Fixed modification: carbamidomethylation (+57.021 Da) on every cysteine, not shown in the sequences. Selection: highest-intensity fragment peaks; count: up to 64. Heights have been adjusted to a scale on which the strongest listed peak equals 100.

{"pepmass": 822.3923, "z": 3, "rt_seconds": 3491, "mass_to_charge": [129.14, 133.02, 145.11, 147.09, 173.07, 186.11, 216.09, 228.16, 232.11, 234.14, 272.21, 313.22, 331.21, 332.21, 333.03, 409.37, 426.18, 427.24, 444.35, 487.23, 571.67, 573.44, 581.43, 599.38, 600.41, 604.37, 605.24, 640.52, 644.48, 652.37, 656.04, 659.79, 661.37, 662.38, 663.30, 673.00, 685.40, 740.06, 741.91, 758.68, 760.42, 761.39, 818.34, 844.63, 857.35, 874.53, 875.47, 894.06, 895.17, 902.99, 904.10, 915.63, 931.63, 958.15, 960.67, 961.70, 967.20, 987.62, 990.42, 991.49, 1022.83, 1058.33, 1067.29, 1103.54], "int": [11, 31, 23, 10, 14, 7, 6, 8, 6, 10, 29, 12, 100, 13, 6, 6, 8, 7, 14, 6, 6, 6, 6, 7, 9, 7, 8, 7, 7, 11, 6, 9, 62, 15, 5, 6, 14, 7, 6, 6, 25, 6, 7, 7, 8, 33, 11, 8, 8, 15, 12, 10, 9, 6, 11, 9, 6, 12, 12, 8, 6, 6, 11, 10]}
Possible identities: {"TACAEARETLGGTCLNVGCIPSK": "high"}
Modified residues: only the fixed ones
Chemical formula: C99H169N31O36S3
Precursor error: +1.7 ppm
Matched intensity: 62%
Bond coverage: 15 of 22
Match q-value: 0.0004
Observed mass: 2464.155 Da
What each peak is: {"y1": 147.09, "y2": 234.14, "y3": 331.21, "y4": 444.35, "y5": 604.37, "y6": 661.37, "y7": 760.42, "y8": 874.53, "y9": 987.62, "y18²⁺": 967.20, "y20²⁺": 1067.29, "b2": 173.07, "b9": 990.42, "b10": 1103.54, "b13²⁺": 659.79, "b14²⁺": 740.06, "b17²⁺": 902.99, "y1-H2O": 129.14, "y2-H2O": 216.09, "y3-H2O": 313.22, "y8-NH3": 857.35, "y13-H2O²⁺": 673.00, "y18-H2O²⁺": 958.15, "b12-H2O²⁺": 600.41, "b17-H2O²⁺": 894.06, "a2": 145.11, "y17²⁺ or b18²⁺": 931.63, "y6 iso1": 662.38, "y7 iso1": 761.39, "y8 iso1": 875.47, "b9 iso1": 991.49}

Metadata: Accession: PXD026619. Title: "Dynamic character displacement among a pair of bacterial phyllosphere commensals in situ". The study covers Rhizobium sp. Leaf68 and Sphingomonas sp. Leaf257. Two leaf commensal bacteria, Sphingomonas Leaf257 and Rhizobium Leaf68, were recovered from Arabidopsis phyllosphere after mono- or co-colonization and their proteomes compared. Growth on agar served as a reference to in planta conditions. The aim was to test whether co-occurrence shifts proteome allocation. Proteins were digested with trypsin. Instrument used: Orbitrap Fusion. Fragmentation used: HCD. Fragment m/z values are accurate only to about 0.5.